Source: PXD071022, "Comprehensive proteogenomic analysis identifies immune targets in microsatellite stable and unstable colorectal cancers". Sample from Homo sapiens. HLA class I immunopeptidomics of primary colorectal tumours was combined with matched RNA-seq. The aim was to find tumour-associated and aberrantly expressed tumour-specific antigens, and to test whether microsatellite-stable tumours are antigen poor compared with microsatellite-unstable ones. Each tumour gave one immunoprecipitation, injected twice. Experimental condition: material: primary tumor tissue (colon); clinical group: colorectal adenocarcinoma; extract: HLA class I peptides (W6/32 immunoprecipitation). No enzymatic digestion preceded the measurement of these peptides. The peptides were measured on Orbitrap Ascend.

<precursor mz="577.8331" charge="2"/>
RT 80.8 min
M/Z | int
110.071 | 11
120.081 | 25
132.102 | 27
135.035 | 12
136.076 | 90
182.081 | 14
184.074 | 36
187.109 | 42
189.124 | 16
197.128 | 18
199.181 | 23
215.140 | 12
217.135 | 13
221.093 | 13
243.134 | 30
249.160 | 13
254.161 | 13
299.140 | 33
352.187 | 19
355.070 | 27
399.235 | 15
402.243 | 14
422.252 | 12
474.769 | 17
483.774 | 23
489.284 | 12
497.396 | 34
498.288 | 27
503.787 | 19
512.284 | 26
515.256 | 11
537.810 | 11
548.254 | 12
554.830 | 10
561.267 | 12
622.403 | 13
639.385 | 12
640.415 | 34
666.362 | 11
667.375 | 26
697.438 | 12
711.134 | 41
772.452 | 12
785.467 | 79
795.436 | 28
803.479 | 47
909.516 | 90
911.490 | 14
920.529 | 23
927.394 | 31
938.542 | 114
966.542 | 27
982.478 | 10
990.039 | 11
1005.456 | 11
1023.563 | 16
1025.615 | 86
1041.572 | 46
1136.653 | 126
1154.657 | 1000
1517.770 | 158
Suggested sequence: ELRLKYYGL
Probability: 99%
Modified residues: none; Chemical formula: C55H87N13O14; Mass error: +1.8 ppm; Intensity explained: 61%; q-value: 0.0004; Source protein: DNA topoisomerase 2-alpha (TOP2A, P11388); Protein's organism: Homo sapiens; Observed mass: 1153.652 Da
Annotation: precursor 1154.657 | a7 938.542 | immonium Y 136.076 | y8 1025.615 | b6-H2O 785.467 | b6 803.479 | b5 640.415 | b2 243.134 | y1 132.102 | b7 966.542 | b8^2 512.284 | b7^2 483.774 | y3 352.187 | b7-H2O^2 474.769 | y2 189.124 | b8 1023.563 | b3 399.235 | b6^2 402.243 | b5-H2O 622.403 | a2 215.140 | y4 515.256